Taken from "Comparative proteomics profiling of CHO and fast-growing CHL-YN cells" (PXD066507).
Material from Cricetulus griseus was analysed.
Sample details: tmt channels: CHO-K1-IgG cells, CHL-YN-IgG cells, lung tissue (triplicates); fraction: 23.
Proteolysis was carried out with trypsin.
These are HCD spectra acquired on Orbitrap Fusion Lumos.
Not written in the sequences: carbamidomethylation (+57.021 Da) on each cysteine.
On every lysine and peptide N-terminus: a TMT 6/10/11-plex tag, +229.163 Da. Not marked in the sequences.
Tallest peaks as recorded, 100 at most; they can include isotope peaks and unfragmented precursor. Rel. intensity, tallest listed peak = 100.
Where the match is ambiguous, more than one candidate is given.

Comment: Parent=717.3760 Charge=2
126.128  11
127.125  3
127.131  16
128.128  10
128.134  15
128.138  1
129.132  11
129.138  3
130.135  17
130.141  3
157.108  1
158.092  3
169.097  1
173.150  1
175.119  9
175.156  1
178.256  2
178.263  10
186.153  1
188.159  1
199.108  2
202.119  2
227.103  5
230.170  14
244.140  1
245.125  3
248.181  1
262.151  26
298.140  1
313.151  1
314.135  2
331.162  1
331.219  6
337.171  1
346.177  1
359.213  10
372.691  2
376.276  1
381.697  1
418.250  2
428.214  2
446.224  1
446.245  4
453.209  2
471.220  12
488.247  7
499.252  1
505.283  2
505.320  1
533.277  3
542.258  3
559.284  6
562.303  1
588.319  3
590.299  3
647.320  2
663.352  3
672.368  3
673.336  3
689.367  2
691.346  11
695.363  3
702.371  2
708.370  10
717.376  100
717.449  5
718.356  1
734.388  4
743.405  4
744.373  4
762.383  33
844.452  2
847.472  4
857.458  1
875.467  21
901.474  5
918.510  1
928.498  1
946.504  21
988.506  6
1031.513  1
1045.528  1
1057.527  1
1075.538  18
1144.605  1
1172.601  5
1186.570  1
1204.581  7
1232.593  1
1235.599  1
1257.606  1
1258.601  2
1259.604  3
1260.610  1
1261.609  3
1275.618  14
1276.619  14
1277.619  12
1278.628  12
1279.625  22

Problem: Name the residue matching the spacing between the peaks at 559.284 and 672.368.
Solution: Measured gap 113.084 versus residue mass 113.084: a match to leucine or isoleucine (L/I).

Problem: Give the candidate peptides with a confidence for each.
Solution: ESSGTAIAPESR
Probability: 0.99
Alternatives: -

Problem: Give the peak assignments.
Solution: 126.13 (tag reporter) | 127.13 (tag reporter) | 127.13 (tag reporter) | 128.13 (tag reporter) | 128.13 (tag reporter) | 128.14 (tag reporter) | 129.13 (tag reporter) | 129.14 (tag reporter) | 130.14 (tag reporter) | 130.14 (tag reporter) | 157.11 (y1-H2O) | 158.09 (y1-NH3) | 169.10 (internal-AP) | 175.12 (y1) | 199.11 (internal-PE-CO) | 227.10 (internal-PE) | 230.17 (cleaved tag) | 244.14 (y2-H2O) | 245.13 (y2-NH3) | 262.15 (y2) | 298.14 (internal-APE) | 314.14 (internal-PES) | 331.22 (a1) | 359.21 (b1) | 418.25 (a2) | 446.25 (b2) | 471.22 (y4-NH3) | 488.25 (y4) | 505.28 (a3) | 533.28 (b3) | 542.26 (y5-NH3) | 559.28 (y5) | 562.30 (a4) | 590.30 (b4) | 663.35 (a5) | 672.37 (y6) | 673.34 (b5-H2O) | 691.35 (b5) | 708.37 (p-H2O^2) | 717.38 (p^2) | 734.39 (a6) | 743.41 (y7) | 744.37 (b6-H2O) | 762.38 (b6) | 844.45 (y8) | 847.47 (a7) | 857.46 (b7-H2O) | 875.47 (b7) | 901.47 (y9) | 918.51 (a8) | 928.50 (b8-H2O) | 946.50 (b8) | 988.51 (y10) | 1057.53 (y11-H2O) | 1075.54 (y11) | 1144.61 (a10) | 1172.60 (b10)

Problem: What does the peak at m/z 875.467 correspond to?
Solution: m/z 875.467 is labelled b7, which refers to the first 7 residues (ESSGTAI), charge 1+.

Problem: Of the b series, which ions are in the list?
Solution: b1, b2, b3, b4, b5, b6, b7, b8 and b10.

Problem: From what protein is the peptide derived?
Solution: E3 ubiquitin-protein ligase (Wwp2, G3I017), residues 167 to 178; the same sequence is also encoded elsewhere (other genes: 1).

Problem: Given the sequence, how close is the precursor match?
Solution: The error is +1.0 ppm, given a calculated m/z of 717.3753.